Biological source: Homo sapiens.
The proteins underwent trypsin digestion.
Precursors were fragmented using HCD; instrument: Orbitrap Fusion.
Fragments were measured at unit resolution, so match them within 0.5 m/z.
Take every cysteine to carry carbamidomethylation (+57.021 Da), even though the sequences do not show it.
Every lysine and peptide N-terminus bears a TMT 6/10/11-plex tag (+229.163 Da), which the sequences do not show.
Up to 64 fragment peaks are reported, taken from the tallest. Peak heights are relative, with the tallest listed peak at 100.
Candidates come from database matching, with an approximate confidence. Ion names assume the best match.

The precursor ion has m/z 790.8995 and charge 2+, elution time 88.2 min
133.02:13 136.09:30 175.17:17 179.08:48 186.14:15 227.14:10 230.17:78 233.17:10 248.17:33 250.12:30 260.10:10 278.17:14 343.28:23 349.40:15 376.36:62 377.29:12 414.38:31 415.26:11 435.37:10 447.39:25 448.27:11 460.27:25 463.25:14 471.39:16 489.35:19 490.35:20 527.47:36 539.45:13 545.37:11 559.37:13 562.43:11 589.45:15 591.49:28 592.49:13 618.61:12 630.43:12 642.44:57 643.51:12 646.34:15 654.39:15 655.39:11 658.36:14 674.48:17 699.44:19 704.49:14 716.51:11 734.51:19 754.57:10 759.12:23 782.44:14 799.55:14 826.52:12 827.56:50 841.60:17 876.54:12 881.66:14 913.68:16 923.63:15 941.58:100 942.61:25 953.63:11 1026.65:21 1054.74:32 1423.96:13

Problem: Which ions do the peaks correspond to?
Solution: 179.08 y1 +C | 250.12 y2 +A | 343.28 b1 +L | 414.38 b2 +A | 527.47 b3 +L | 642.44 b4 +D | 699.44 b5 +G | 827.56 b6 +Q | 941.58 b7 +N | 1054.74 b8 +I | 923.63 b7-H2O | 799.55 a6 | 1026.65 a8 | 136.09 immonium Y | 415.26 b2 13C | 643.51 b4 13C | 942.61 b7 13C

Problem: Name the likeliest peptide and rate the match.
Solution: LALDGQNIYNAC (99%)

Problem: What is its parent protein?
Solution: Polypyrimidine tract-binding protein 2 (PTBP2, Q9UKA9), residues 236 to 247.

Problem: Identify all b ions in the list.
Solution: b1, b2, b3, b4, b5, b6, b7 and b8.

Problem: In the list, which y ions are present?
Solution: y1 and y2.